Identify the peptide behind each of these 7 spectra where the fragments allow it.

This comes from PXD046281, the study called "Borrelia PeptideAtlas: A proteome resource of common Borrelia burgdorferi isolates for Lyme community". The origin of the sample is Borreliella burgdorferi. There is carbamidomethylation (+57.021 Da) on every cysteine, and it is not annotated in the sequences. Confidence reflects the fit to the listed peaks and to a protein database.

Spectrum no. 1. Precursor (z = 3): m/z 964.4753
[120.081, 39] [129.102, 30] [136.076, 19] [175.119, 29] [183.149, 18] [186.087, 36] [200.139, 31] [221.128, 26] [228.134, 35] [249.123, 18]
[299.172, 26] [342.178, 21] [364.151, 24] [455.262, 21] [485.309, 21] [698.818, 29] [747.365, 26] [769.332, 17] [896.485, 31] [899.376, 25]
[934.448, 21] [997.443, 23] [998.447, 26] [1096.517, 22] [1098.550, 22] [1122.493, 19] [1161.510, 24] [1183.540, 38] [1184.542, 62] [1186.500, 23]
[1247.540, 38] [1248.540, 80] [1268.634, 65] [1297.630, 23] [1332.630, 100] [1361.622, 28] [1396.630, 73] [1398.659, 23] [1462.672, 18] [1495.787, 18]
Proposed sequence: no peptide assigned

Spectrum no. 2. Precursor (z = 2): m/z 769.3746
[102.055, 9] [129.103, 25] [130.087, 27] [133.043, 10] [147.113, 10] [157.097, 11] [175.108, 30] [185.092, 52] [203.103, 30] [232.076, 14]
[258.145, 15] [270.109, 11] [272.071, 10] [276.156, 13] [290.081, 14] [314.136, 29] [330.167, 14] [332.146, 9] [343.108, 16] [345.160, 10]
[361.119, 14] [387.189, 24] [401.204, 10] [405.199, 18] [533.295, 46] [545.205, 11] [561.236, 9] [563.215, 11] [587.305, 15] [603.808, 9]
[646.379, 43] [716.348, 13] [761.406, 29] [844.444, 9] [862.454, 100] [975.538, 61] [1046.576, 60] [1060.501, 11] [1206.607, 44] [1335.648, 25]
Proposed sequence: TTECAITDIKEEK (confidence 0.99)
Mods: only the fixed ones
Peak labels:
147.113: y1
276.156: y2
405.199: y3
533.295: y4
646.379: y5
761.406: y6
862.454: y7
975.538: y8
1046.576: y9
1206.607: y10
603.808: y10^2
1335.648: y11
203.103: b2
332.146: b3
563.215: b5
129.103: y1-H2O
130.087: y1-NH3
258.145: y2-H2O
387.189: y3-H2O
844.444: y7-H2O
185.092: b2-H2O
314.136: b3-H2O
545.205: b5-H2O
175.108: a2
232.076: CA internal
272.071: EC-H2O internal
290.081: EC internal
330.167: ITD internal
343.108: ECA-H2O internal
345.160: CAI internal
361.119: ECA internal
401.204: AITD internal
102.055: E immonium
133.043: C(cam) immonium

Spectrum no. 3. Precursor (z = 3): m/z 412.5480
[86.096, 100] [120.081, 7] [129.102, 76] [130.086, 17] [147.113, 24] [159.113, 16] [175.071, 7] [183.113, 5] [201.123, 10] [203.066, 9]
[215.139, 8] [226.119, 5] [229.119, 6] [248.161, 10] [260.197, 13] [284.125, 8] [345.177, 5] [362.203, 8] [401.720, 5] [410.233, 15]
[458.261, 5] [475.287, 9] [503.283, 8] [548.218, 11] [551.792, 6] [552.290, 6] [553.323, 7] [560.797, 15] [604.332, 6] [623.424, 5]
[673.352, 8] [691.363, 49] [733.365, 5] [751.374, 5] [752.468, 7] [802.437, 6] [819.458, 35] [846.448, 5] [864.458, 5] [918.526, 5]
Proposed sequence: unassigned

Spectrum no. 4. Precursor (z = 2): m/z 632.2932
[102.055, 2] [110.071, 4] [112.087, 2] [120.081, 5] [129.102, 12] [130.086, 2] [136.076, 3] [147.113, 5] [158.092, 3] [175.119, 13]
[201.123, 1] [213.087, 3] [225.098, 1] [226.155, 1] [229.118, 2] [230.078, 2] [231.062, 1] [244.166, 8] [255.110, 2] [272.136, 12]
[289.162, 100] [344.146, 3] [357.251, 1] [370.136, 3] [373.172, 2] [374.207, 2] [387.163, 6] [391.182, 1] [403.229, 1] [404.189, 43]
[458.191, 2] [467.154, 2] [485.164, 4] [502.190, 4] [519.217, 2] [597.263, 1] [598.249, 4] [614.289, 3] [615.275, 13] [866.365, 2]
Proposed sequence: unidentified

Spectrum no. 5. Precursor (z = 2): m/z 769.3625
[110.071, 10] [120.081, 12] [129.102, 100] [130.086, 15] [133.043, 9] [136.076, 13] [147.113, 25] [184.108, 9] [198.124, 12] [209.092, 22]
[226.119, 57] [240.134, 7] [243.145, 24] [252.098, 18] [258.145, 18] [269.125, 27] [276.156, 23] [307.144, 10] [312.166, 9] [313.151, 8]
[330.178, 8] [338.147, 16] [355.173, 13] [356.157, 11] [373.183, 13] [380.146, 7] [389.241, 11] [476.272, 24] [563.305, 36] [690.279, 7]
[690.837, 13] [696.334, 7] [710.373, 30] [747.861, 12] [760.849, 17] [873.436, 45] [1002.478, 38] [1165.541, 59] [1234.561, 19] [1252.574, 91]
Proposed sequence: [Acetyl]-N[Deamidated]KSYEYFSSLEK (confidence 0.80); [Acetyl]-NKSYEYFSSLEK isolated at M+1 (confidence 0.10)
Either deamidation, or the instrument picked a heavier isotope.
Peak labels under the best match:
147.113: y1
276.156: y2
389.241: y3
476.272: y4
563.305: y5
710.373: y6
873.436: y7
1002.478: y8
1165.541: y9
1252.574: y10
690.837: y11^2
129.102: y1-H2O
130.086: y1-NH3
1234.561: y10-H2O
258.145: a2
760.849: prec-NH3^2
380.146: SYE internal
120.081: F immonium
136.076: Y immonium

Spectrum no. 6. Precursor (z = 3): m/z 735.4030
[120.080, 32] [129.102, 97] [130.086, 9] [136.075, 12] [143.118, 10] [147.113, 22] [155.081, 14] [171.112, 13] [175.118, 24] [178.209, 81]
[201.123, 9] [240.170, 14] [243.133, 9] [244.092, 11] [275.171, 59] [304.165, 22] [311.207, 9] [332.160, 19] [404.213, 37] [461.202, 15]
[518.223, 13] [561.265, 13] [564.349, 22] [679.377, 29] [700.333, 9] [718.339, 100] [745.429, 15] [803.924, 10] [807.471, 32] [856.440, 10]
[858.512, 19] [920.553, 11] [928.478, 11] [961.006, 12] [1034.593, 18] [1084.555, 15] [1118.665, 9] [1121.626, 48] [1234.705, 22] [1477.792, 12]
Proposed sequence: unknown

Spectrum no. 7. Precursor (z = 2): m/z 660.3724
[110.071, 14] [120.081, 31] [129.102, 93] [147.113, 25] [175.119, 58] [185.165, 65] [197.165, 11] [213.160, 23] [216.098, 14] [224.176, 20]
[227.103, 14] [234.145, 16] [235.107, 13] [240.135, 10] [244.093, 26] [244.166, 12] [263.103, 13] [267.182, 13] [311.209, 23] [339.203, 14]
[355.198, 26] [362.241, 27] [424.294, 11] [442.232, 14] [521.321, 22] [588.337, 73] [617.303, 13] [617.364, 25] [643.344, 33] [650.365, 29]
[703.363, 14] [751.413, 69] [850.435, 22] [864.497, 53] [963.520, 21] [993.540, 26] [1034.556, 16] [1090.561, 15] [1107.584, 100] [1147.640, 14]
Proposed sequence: unknown